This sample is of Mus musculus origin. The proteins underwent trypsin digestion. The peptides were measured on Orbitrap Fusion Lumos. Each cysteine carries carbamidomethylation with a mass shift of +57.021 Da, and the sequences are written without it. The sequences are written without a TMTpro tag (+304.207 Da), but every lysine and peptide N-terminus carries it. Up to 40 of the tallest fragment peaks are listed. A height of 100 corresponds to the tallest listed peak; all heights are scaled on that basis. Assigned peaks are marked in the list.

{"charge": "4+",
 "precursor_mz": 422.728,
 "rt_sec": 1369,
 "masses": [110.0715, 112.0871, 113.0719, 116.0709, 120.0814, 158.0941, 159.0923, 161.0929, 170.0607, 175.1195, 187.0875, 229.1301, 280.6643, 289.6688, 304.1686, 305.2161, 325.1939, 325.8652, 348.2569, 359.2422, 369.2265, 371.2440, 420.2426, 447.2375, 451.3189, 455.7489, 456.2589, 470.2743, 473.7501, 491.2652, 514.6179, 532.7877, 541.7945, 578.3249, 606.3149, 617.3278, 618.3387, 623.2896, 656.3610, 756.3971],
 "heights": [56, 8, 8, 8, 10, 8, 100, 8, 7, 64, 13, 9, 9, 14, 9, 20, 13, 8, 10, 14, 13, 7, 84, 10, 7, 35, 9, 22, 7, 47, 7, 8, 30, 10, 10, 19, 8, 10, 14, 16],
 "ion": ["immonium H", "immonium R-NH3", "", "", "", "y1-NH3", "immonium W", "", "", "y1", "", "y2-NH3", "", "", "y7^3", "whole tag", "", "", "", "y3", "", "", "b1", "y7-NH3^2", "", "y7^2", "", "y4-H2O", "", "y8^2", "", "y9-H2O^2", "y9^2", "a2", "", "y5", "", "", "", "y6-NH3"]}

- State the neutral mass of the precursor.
  (m/z − 1.00728) × 4 = 1686.883 Da.

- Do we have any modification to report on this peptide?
  Nope.

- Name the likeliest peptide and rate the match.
  DWTAHREEIAR 99%

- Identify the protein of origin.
  Centrosomal protein of 170 kDa (Cep170, Q6A065), residues 1284 to 1294.